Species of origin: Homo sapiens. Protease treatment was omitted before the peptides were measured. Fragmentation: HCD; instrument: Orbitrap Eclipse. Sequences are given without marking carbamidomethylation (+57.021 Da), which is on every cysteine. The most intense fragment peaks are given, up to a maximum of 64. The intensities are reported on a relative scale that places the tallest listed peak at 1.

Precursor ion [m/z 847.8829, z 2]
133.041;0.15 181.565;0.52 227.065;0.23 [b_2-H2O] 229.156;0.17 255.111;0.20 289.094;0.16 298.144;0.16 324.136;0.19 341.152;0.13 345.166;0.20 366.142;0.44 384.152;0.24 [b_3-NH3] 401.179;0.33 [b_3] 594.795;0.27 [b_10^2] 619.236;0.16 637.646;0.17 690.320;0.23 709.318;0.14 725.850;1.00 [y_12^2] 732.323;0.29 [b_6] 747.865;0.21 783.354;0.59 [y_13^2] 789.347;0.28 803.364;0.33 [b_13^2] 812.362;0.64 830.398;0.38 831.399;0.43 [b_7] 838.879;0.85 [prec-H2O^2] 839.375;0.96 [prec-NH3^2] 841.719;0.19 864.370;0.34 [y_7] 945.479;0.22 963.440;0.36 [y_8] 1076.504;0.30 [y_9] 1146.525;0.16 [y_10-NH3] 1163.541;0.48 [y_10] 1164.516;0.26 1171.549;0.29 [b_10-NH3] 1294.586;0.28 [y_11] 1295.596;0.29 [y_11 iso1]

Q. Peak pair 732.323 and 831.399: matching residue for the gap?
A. The interval measures 99.076 and matches valine (V), residue mass 99.068.

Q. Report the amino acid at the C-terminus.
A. Residue: alanine (A).

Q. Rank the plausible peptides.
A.
* EDRMSLVNSRCQEA (confidence 99%)

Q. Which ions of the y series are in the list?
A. y7, y8, y9, y10, y11, y12 and y13.